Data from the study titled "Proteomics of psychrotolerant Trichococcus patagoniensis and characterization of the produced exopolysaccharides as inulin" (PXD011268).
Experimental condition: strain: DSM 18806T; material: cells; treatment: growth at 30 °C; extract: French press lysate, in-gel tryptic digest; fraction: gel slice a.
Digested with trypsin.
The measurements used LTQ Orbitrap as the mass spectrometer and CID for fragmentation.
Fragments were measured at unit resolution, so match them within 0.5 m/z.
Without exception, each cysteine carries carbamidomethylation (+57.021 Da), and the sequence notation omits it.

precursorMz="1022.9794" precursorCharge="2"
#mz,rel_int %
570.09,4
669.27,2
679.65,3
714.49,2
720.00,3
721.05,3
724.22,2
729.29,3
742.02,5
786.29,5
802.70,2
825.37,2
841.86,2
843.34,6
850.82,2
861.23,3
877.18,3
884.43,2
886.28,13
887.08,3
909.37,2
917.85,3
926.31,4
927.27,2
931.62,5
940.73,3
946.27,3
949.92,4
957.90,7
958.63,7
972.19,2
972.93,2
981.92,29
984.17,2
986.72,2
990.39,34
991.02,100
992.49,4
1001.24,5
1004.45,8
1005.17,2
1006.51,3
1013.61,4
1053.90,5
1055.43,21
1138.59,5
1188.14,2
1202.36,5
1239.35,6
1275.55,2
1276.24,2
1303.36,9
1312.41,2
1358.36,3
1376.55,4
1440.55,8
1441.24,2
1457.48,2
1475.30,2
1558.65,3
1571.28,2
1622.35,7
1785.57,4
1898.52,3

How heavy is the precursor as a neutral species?
2043.944 Da. Working: subtract the proton mass 1.00728 from the m/z, then multiply by 2.

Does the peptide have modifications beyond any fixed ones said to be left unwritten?
Yes; oxidation on M9.

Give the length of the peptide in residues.
Its length is 18 residues.

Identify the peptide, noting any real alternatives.
TGDAEMHTM[Oxidation]PTSTVFYLK
How sure: very high
Other possibilities: -

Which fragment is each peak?
570.09 y4, 669.27 y5, 1055.43 y9, 1202.36 y10, 1303.36 y11, 1440.55 y12, 786.29 y13^2+, 850.82 y14^2+, 886.28 y15^2+, 742.02 b7, 843.34 b8, 990.39 b9, 1188.14 b11, 1376.55 b13, 1475.30 b14, 1622.35 b15, 1785.57 b16, 1898.52 b17, 724.22 b7-H2O, 1358.36 b13-H2O, 1457.48 b14-H2O

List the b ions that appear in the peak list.
b7, b8, b9, b11, b13, b14, b15, b16 and b17.